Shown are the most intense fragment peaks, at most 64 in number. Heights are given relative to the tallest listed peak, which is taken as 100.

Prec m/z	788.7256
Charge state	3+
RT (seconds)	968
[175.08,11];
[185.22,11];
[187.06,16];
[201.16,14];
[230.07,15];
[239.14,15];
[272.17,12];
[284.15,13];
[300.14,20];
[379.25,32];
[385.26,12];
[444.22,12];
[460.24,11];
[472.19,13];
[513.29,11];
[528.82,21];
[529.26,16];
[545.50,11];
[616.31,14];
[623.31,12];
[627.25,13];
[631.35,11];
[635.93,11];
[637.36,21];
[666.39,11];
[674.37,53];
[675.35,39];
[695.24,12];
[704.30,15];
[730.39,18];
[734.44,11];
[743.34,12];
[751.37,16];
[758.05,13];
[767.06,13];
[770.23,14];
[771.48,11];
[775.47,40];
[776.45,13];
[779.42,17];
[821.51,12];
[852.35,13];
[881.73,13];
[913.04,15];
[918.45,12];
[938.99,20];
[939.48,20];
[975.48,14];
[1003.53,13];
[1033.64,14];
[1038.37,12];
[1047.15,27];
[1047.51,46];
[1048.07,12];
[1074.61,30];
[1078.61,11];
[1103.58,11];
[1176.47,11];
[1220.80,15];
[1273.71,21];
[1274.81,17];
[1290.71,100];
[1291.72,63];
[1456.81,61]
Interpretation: GTISESSNESVPHGTHHSFILK (confidence 99%)
Modified residues: none
Formula: C102H158N30O35
Precursor mass error: +1.9 ppm
Matched intensity: 18%
Bond coverage: 9 of 21
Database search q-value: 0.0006
Protein match: Protein pelota homolog (pelA, A9A148)
Residues: 81-102
Species: Nitrosopumilus maritimus
Measured neutral mass: 2363.155 Da
Ion assignments: 881.73 y7 | 1176.47 y10 +HGT | 1273.71 y11 +P | 637.36 y11++ | 730.39 y13++ +SV | 852.35 y15++ +NE | 938.99 y17++ +SS | 1003.53 y18++ +E | 1047.15 y19++ +S | 1103.58 y20++ +I | 272.17 b3 +GTI | 975.48 b10-NH3 | 460.24 a5 | 1274.81 y11 M+1

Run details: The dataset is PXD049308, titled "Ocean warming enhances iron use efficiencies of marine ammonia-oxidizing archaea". Sample species: Nitrosopumilus maritimus SCM1. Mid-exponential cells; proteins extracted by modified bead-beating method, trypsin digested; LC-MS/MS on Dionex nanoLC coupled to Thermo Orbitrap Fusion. Digested with trypsin. The mass spectrometer used for acquisition was Orbitrap Fusion. Low-resolution MS/MS; allow 0.5 m/z on fragment masses.